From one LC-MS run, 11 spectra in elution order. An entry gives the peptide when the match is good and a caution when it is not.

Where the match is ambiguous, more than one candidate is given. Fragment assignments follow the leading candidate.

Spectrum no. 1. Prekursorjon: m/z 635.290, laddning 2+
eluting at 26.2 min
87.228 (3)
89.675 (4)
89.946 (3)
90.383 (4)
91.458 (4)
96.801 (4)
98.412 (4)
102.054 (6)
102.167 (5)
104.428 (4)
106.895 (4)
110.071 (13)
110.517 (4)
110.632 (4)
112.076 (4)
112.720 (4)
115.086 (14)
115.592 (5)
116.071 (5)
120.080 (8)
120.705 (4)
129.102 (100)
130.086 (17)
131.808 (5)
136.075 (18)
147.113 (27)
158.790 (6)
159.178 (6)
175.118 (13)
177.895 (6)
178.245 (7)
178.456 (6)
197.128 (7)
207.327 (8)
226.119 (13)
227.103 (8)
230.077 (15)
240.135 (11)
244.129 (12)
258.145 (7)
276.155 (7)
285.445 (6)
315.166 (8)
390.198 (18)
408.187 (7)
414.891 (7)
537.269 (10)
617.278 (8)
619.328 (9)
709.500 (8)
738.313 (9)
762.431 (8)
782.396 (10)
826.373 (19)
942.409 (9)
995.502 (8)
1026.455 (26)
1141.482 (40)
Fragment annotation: 129.102 y1-H2O, 1141.482 y9, 147.113 y1, 1026.455 y8, 826.373 y6, 390.198 y3, 130.086 y1-NH3, 226.119 b2-H2O, 244.129 b2, 537.269 y4, 738.313 y5-NH3, 315.166 b3, 120.080 immonium F, 227.103 b2-NH3, 276.155 y2, 258.145 y2-H2O, 102.054 immonium E
Possible sequences:
  KDAEAW[Dioxidation]FNEK (0.90)
Modified residues: dioxidation on W6
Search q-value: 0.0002
Protein: Keratin, type I cytoskeletal 10 (KRT10, P13645)

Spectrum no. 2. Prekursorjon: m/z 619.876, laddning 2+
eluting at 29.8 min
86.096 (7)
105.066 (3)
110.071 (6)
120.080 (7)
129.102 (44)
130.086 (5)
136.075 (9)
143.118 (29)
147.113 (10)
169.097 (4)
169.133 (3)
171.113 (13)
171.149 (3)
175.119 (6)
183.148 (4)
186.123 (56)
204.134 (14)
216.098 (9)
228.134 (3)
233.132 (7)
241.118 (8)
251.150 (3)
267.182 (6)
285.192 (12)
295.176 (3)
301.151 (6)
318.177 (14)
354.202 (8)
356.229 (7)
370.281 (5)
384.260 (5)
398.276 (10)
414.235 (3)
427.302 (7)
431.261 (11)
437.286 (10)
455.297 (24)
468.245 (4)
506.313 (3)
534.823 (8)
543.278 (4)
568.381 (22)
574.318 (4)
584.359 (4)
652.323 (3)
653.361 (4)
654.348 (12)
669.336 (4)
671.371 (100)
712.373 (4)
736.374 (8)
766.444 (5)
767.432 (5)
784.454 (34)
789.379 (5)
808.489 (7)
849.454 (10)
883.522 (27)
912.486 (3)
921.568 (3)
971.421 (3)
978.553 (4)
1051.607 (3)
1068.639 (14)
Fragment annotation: 671.371 y6, 186.123 y2-H2O, 129.102 y1-H2O, 784.454 y7, 143.118 a2, 883.522 y8, 455.297 b5, 568.381 b6, 204.134 y2, 1068.639 y10, 318.177 y3, 171.113 b2, 285.192 internal VGK, 654.348 y6-NH3, 431.261 y4, 398.276 internal GKVI, 147.113 y1, 437.286 b5-H2O, 354.202 internal IPE[Methyl], 241.118 internal PE[Methyl], 534.823 y10++, 86.096 immonium L/I, 356.229 b4, 808.489 b8, 427.302 a5, 301.151 y3-NH3, 130.086 y1-NH3, 384.260 internal VGKV, 767.432 y7-NH3, 766.444 y7-H2O, 653.361 y6-H2O, 574.318 y5, 468.245 internal PE[Methyl]LN, 584.359 y11++, 921.568 b9, 506.313 y9++, 414.235 y4-NH3, 1051.607 y10-NH3, 228.134 b3
Possible sequences:
  AVGKVIPE[Methyl]LNGK (0.90)
Modified residues: methylation on E8
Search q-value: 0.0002

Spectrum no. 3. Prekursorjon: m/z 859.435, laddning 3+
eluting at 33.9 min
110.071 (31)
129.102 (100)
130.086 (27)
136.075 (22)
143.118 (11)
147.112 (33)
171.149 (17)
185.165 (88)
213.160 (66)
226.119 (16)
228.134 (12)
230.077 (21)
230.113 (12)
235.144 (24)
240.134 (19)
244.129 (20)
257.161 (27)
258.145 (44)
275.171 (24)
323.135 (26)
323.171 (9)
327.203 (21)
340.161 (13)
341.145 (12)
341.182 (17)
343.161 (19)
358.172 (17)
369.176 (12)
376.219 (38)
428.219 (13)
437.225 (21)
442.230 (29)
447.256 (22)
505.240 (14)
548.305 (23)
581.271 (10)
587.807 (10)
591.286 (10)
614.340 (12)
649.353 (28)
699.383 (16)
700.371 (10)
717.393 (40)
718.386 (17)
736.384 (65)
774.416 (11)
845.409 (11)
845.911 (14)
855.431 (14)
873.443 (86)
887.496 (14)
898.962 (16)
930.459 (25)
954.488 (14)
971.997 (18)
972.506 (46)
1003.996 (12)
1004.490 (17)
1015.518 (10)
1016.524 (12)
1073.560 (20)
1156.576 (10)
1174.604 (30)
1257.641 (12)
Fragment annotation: 129.102 y1-H2O, 185.165 a2, 873.443 y8, 213.160 b2, 736.384 y7, 972.506 y9, 258.145 y2-NH3, 717.393 b6, 376.219 y3, 147.112 y1, 110.071 immonium H, 1174.604 y11, 442.230 b4, 649.353 y6, 257.161 y2-H2O, 130.086 y1-NH3, 930.459 y18++, 275.171 y2, 548.305 y5, 447.256 y4, 327.203 b3, 437.225 y8++, 230.077 internal ND, 1073.560 y10, 244.129 internal DK, 343.161 internal LND, 971.997 y19-CH4SO++, 1004.490 y19++ 13C, 358.172 internal NDK, 699.383 b6-H2O, 887.496 b8, 505.240 internal NDKF, 845.911 y16++ 13C, 855.431 y8-H2O, 428.219 y8-H2O++, 230.113 internal TQ, 369.176 internal GITD[Dehydrated], 1003.996 y19++, 228.134 internal LN, 1257.641 y12-CH4SO, 774.416 b7, 845.409 y16++, 700.371 b6-NH3, 587.807 y11++
Possible sequences:
  VLNDKFGITD[Dehydrated]GLM[Oxidation]TTVHSTTATQK (0.60)
  VLNDKFGIT[Dehydrated]DGLM[Oxidation]TTVHSTTATQK (0.30)

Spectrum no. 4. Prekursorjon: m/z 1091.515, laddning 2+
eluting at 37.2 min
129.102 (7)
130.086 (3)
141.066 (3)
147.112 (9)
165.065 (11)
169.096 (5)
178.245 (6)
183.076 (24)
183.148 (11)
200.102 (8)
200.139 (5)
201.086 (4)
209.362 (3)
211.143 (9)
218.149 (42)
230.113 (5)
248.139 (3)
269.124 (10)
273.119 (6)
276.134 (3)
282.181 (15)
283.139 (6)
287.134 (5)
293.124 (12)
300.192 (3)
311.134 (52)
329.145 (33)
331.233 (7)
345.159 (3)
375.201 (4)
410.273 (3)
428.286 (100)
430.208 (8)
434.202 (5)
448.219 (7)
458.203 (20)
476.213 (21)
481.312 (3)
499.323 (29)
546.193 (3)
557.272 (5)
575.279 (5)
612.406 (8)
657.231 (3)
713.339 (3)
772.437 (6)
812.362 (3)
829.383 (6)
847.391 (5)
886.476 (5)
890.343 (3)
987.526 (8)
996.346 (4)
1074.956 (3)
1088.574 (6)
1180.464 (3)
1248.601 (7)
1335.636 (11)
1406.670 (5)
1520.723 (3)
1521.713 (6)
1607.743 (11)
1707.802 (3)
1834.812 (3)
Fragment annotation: 428.286 y4, 311.134 b3-H2O, 218.149 y2, 329.145 b3, 499.323 y5, 183.076 b2-H2O, 476.213 b4, 458.203 b4-H2O, 282.181 internal LAP, 183.148 internal PI-CO, 1607.743 y15, 1335.636 y12, 211.143 internal PI, 147.112 y1, 987.526 y9, 612.406 y6, 448.219 a4, 129.102 y1-H2O, 1248.601 y11, 331.233 y3, 1088.574 y10, 772.437 y7, 829.383 b8-H2O, 273.119 internal SNA, 847.391 b8, 230.113 internal TQ, 200.139 y2-H2O, 169.096 internal AP, 886.476 y8, 575.279 b5, 557.272 b5-H2O, 1406.670 y13, 201.086 b2, 375.201 internal QFV, 1520.723 y14, 130.086 y1-NH3, 248.139 internal QF-CO, 410.273 y4-H2O, 276.134 internal QF, 345.159 internal C[Carbamidomethyl]LA
Possible sequences:
  [Acetyl]-GTQFVSNASC[Carbamidomethyl]TTNC[Carbamidomethyl]LAPIAK (0.80)
  another sequence or form (0.20)

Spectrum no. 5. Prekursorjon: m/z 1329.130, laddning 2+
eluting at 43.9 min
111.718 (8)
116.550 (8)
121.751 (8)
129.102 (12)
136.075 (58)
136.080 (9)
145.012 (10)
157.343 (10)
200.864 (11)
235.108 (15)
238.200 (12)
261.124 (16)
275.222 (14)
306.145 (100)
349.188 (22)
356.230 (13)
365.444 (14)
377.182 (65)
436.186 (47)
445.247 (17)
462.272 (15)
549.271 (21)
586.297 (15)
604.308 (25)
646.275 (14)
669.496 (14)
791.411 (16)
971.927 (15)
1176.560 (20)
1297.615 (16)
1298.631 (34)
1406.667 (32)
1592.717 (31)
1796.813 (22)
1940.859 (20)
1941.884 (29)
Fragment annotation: 306.145 b3, 377.182 b4, 136.075 immonium Y, 436.186 y3, 1406.667 y11, 1592.717 y13, 604.308 b7, 349.188 a4, 1796.813 y15, 549.271 y4, 1176.560 y22++, 1940.859 y17, 791.411 y6, 586.297 b7-H2O, 235.108 internal AY, 356.230 internal LNK, 129.102 y1-H2O
Possible sequences:
  AAYALGGLGSGFADN[Deamidated]EEELNKLC[Carbamidomethyl]EK (0.75)
  another sequence or form (0.25)

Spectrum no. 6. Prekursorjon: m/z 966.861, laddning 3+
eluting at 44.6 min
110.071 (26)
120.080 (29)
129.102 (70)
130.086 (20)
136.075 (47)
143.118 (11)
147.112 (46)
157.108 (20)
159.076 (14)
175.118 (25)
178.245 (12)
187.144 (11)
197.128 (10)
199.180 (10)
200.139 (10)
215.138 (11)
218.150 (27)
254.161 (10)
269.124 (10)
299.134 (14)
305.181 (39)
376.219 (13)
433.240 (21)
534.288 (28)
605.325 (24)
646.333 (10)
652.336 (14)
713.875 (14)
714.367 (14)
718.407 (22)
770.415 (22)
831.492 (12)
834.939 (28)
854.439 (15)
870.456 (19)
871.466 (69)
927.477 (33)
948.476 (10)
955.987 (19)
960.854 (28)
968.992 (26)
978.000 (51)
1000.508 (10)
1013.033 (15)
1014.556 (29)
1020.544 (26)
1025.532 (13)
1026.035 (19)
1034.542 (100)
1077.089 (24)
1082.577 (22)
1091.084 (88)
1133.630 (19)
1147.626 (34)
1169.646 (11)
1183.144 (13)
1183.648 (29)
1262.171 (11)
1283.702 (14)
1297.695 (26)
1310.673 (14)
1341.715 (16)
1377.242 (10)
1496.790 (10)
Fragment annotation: 1034.542 b18++, 1091.084 b19++, 129.102 y1-H2O, 871.466 b7, 978.000 b17++, 147.112 y1, 305.181 y3, 1147.626 b20++, 927.477 b16++, 1014.556 y20++, 1183.648 b21++ 13C, 120.080 immonium F, 834.939 b14++, 960.854 precursor-H2O+++, 534.288 y6, 218.150 y2, 1297.695 b24++, 968.992 b17-H2O++, 605.325 y7, 718.407 y8, 770.415 b13++, 1082.577 b19-NH3++, 433.240 y5, 130.086 y1-NH3, 870.456 b15++, 1026.035 b18-NH3++, 854.439 b7-NH3, 159.076 internal TG, 713.875 b12++, 1183.144 b21++, 376.219 y4, 1025.532 b18-H2O++, 831.492 y9, 187.144 internal TL-CO, 1262.171 b23++, 215.138 internal TL, 254.161 b2, 197.128 internal TL-H2O, 200.139 y2-H2O, 1000.508 b8
Possible sequences:
  RPFIVE[Methyl]DERGNVIEANTLIIATGASAK (0.70)
  RPFIVED[Methyl]ERGNVIEANTLIIATGASAK (0.15)
  another sequence or form (0.15)

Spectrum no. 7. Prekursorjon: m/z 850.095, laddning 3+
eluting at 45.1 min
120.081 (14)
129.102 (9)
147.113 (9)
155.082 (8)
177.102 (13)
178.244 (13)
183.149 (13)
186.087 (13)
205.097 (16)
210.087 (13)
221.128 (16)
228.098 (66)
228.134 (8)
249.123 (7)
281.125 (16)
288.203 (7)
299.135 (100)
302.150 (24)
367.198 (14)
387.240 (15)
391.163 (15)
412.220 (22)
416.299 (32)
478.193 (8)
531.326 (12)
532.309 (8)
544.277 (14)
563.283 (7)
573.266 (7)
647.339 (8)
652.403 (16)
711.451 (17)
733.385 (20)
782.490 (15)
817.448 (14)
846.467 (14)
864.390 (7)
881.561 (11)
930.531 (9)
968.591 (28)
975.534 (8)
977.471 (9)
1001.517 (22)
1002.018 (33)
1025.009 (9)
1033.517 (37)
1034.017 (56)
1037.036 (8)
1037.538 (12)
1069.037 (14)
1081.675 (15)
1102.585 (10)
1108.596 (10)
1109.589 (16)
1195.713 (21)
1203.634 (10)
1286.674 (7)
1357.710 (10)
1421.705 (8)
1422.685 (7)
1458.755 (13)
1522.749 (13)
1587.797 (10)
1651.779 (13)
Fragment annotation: 299.135 b3, 228.098 b2, 1034.017 y18++ 13C, 1033.517 y18++, 1002.018 y18-CH4SO++ 13C, 416.299 y3, 302.150 internal PGF, 1001.517 y18-CH4SO++, 412.220 b4, 733.385 y6, 281.125 b3-H2O, 205.097 internal GF, 367.198 y6++, 544.277 internal PGFIE, 1069.037 y19++, 846.467 y7, 120.081 immonium F, 210.087 b2-H2O, 1458.755 y13-CH4SO, 177.102 internal GF-CO, 1522.749 y13, 186.087 internal NA, 531.326 y4, 1037.538 y19-CH4SO++ 13C, 1203.634 y10, 1587.797 y14-CH4SO, 1357.710 y12-CH4SO, 1102.585 y9, 1025.009 y18-NH3++, 129.102 y1-H2O, 147.113 y1, 155.082 internal PG, 1421.705 y12, 1037.036 y19-CH4SO++, 1286.674 y11-CH4SO, 563.283 b6-NH3
Possible sequences:
  [Acetyl]-ANAIAPGFIETAM[Oxidation]TQQLSDDIRK (0.85)
  another sequence or form (0.15)
Modified residues: acetylation on the N-terminus and oxidation on M13
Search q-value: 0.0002
Protein: 3-oxoacyl-[acyl-carrier-protein] reductase (fabG, A0A0H5BA35)

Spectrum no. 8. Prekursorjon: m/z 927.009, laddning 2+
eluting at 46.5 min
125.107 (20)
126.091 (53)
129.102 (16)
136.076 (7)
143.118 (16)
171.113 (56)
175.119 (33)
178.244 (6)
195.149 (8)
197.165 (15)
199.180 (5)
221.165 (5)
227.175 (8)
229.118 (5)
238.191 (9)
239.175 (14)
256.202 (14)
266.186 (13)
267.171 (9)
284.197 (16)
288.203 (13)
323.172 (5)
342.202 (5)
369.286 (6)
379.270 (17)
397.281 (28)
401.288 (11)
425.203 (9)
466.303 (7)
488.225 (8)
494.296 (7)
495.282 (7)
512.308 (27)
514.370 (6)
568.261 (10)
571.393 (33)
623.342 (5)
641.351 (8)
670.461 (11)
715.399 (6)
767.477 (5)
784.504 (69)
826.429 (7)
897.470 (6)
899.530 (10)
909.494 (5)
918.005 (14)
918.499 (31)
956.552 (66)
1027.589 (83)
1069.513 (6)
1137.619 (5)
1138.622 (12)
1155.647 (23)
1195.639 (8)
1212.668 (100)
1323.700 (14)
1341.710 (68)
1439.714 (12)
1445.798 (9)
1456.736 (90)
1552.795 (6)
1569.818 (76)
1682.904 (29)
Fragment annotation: 1212.668 y12, 1456.736 y14, 1027.589 y10, 1569.818 y15, 784.504 y7, 1341.710 y13, 956.552 y9, 171.113 b1, 175.119 y1, 571.393 y5, 918.499 precursor-NH3++, 1682.904 y16, 397.281 b3, 512.308 b4, 1155.647 y11, 379.270 b3-H2O, 284.197 b2, 143.118 a1, 918.005 precursor-H2O++, 256.202 a2, 1323.700 y13-H2O, 288.203 y2, 266.186 b2-H2O, 1138.622 y11-NH3, 1439.714 y14-NH3, 401.288 y3, 670.461 y6, 899.530 y8, 267.171 b2-NH3, 227.175 internal LL, 1195.639 y12-NH3, 641.351 b5, 495.282 b4-NH3, 826.429 b7, 494.296 b4-H2O, 897.470 b8, 1069.513 b10, 1552.795 y15-NH3, 514.370 y4, 369.286 a3, 342.202 internal LLD, 229.118 internal LD, 199.180 internal LL-CO, 767.477 y7-NH3, 623.342 b5-H2O
Possible sequences:
  [Acetyl]-KLLDEGQAGDNVGLLLR (0.90)
Modified residues: acetylation on the N-terminus
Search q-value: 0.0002
Protein: Elongation factor Tu (tuf, A0A2G9IHV0)

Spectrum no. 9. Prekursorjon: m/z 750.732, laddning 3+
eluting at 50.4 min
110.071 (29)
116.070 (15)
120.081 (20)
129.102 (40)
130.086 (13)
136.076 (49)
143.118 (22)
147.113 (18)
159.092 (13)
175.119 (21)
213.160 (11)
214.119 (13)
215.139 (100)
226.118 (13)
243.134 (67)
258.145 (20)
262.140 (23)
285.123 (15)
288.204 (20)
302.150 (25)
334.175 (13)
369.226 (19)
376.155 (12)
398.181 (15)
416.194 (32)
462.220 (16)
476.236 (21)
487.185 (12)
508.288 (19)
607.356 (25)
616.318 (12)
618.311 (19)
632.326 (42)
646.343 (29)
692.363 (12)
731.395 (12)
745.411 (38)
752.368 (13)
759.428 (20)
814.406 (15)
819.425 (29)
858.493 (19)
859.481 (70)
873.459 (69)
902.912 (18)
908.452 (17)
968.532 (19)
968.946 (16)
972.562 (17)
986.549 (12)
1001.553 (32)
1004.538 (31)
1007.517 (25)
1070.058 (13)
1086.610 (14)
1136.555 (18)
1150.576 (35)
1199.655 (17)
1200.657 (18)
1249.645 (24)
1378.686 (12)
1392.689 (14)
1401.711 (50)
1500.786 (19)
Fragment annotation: 215.139 a2, 243.134 b2, 1401.711 y13, 632.326 y6, 129.102 y1-H2O, 745.411 y7, 1150.576 b11, 1001.553 y9, 1004.538 y19++, 819.425 y15++, 110.071 immonium H, 1249.645 b12, 262.140 y2, 258.145 internal TGV, 858.493 y8, 1500.786 y14, 147.113 y1, 462.220 y4, 130.086 y1-NH3, 616.318 b12-H2O++, 213.160 internal VI
Possible sequences:
  IETGVIHVGDEVE[Methyl]LLGLGE[Methyl]DK (0.85)
  another sequence or form (0.15)
Modified residues: methylation on E13 and methylation on E19
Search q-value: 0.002
Protein: Elongation factor Tu (tuf, A0A2G9IHV0)

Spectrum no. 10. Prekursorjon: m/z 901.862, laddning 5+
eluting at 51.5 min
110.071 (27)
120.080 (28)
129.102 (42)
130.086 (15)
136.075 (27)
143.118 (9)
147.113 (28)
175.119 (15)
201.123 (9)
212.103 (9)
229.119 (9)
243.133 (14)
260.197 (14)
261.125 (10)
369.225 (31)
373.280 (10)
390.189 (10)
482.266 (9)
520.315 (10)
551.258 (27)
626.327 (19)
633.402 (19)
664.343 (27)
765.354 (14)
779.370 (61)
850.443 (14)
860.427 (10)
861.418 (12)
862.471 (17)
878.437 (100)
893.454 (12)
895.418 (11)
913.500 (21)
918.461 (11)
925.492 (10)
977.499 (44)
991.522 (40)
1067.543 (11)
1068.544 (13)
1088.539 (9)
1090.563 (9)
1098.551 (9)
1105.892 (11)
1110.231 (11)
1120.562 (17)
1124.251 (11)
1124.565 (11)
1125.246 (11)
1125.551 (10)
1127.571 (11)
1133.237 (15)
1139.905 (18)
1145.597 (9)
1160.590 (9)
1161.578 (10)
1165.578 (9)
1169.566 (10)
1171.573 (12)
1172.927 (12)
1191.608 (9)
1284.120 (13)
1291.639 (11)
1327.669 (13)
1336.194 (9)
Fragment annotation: 878.437 b8, 779.370 b7, 977.499 y8, 129.102 y1-H2O, 991.522 b9, 120.080 immonium F, 147.113 y1, 664.343 b6, 551.258 b5, 110.071 immonium H, 913.500 y8-CH4SO, 633.402 y5, 862.471 y7, 1120.562 b10, 130.086 y1-NH3, 850.443 a8, 243.133 internal LE, 260.197 y2, 1327.669 b24-NH3++, 861.418 b8-NH3, 1067.543 b29+++, 1110.231 y29+++, 1291.639 b12, 860.427 b8-H2O, 390.189 b7++, 373.280 y3, 520.315 y4, 261.125 internal IM[Oxidation], 1336.194 b24++, 212.103 internal PN, 201.123 internal ID-CO, 143.118 a2, 1160.590 b21++, 229.119 internal ID
Possible sequences:
  LGEHNIDVLEGNE[Methyl]QFINAAKIITHPNFNGNTLDNDIM[Oxidation]LIK (0.65)
  another sequence or form (0.35)

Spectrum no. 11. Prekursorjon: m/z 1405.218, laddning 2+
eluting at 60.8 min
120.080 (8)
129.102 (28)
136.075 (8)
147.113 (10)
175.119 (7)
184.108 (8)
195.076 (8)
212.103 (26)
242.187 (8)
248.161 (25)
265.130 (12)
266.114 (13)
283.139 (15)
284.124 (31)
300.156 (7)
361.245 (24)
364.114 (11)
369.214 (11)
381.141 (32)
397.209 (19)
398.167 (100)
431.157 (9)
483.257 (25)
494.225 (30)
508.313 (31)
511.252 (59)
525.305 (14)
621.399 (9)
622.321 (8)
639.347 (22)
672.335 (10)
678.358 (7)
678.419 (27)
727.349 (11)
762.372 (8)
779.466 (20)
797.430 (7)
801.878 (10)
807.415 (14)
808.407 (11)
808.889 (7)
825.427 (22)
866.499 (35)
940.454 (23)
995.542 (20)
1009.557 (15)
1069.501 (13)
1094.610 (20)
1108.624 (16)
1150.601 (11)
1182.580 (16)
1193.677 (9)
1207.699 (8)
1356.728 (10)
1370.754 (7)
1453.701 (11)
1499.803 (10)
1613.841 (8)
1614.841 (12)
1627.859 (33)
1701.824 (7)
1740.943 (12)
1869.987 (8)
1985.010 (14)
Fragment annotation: 398.167 b4, 511.252 b5, 866.499 y8, 1627.859 y15, 381.141 b4-NH3, 284.124 internal PAD, 508.313 y4, 494.225 b5-NH3, 129.102 y1-H2O, 678.419 y6, 212.103 b2, 483.257 a5, 248.161 y2, 361.245 y3, 940.454 b8, 639.347 b6, 825.427 b7, 995.542 y9, 779.466 y7, 1094.610 y10, 397.209 internal PADL, 1182.580 b10, 283.139 b3, 525.305 internal PADLK, 807.415 b7-H2O, 1985.010 y18, 266.114 b3-NH3, 1069.501 b9, 265.130 b3-H2O, 1740.943 y16, 808.407 b7-NH3, 727.349 b13++, 1453.701 b13, 147.113 y1, 1499.803 y13, 1193.677 y11, 621.399 y5, 431.157 internal WDE, 1869.987 y17, 622.321 b6-NH3, 184.108 a2, 195.076 b2-NH3, 242.187 internal LK, 136.075 immonium Y, 120.080 immonium F, 808.889 b14++, 797.430 a7, 300.156 internal ADL
Possible sequences:
  NPADLKWDEIGAE[Methyl]YVVESTGLFLTK (0.65)
  NPADLKWDEIGAEYVVE[Methyl]STGLFLTK (0.20)

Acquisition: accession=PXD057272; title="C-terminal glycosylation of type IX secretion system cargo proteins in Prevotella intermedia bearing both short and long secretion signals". Species sampled: Prevotella intermedia ATCC 25611 = DSM 20706. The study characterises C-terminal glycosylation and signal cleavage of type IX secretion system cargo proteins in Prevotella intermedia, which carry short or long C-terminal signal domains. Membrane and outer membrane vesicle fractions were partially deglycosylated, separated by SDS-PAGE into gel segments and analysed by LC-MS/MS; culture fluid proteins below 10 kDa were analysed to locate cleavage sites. Anaerobic culture 24 h; membrane, vesicle and culture fluid fractions; partial TFMS deglycosylation; SDS-PAGE into 12 gel segments, in-gel trypsin digestion; nanoLC-MS/MS on Orbitrap Fusion Lumos with FAIMS (-25/-45 V), HCD and targeted CID. Recorded for this sample: strain: ATCC 25611; medium: brain-heart infusion and tryptic soy broth with hemin, vitamin K and cysteine; time: 24 h growth. Proteolysis: trypsin. Instrument | Orbitrap Fusion Lumos.